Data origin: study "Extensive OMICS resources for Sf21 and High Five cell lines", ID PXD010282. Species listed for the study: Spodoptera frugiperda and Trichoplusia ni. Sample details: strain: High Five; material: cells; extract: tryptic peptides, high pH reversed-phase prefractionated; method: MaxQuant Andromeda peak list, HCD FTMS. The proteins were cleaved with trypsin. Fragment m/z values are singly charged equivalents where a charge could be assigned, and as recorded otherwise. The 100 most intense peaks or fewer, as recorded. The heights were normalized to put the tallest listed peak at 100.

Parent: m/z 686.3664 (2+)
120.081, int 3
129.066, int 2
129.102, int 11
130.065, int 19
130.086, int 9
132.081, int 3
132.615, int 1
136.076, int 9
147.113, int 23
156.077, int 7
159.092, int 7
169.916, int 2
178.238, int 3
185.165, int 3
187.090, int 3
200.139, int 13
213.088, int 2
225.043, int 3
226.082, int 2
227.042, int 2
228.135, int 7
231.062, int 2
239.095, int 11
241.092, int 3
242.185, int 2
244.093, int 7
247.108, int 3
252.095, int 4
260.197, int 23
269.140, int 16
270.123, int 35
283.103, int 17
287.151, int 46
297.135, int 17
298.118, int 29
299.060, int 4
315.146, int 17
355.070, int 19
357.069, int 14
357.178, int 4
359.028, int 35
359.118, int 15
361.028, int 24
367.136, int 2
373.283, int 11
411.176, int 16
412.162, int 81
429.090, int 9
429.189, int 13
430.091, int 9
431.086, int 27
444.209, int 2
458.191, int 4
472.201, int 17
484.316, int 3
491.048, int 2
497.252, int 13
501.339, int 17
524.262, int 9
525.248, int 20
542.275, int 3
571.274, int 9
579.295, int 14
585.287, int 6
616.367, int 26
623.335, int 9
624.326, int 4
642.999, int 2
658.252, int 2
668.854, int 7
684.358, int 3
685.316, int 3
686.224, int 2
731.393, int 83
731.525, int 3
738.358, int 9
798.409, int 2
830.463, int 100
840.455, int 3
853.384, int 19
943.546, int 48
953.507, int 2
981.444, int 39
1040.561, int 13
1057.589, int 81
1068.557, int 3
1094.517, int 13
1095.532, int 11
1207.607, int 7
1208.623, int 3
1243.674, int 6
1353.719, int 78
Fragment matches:
147.113  y1
260.197  y2
373.283  y3
501.339  y4
616.367  y5
731.393  y6
830.463  y7
943.546  y8
1057.589  y9
1243.674  y10
315.146  b2
429.189  b3
542.275  b4
129.102  y1-H2O
130.086  y1-NH3
242.185  y2-H2O
484.316  y4-NH3
1040.561  y9-NH3
297.135  b2-H2O
298.118  b2-NH3
411.176  b3-H2O
412.162  b3-NH3
524.262  b4-H2O
525.248  b4-NH3
623.335  b5-H2O
738.358  b6-H2O
853.384  b7-H2O
981.444  b8-H2O
1094.517  b9-H2O
1207.607  b10-H2O
287.151  a2
200.139  internal NL-CO
228.135  internal NL
231.062  internal DD
244.093  internal DQ
357.178  internal DQL
359.118  internal DDQ
458.191  internal VDDQ
159.092  immonium W
Assignment: QWNLVDDQLLK, very strong, 99%
PTMs: none; Calculated monoisotopic mass: 1370.7194 Da; Mass error: -0.9 ppm; Intensity explained: 64%; Bond coverage: 10 of 10; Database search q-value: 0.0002